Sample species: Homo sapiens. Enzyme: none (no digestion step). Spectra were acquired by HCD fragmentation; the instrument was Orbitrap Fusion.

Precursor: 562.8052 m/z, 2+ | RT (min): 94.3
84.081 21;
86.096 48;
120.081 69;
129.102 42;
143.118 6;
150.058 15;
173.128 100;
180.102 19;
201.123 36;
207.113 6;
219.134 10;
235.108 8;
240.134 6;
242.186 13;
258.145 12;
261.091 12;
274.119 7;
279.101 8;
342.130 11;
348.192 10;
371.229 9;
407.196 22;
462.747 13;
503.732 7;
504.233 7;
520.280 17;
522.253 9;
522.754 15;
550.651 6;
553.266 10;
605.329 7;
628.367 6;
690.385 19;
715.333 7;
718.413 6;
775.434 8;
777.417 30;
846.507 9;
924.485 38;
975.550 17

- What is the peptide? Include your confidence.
  SLFSGILKEM [high]

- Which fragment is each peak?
  y1 = 150.06; y2 = 279.10; y3 = 407.20; y4 = 520.28; y6 = 690.39; y7 = 777.42; y8 = 924.49; y8 2+ = 462.75; b2 = 201.12; b3 = 348.19; b6 = 605.33; b7 = 718.41; b8 = 846.51; b9 = 975.55; y2-H2O = 261.09; a2 = 173.13; internal-FS-CO = 207.11; internal-FS = 235.11; internal-KE-H2O = 240.13; internal-LK = 242.19; internal-KE = 258.15; internal-LKE = 371.23; imm. K-NH3 = 84.08; imm. L/I = 86.10; imm. F = 120.08

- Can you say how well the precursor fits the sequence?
  Since the calculated m/z is 562.8046, the error works out to +1.0 ppm.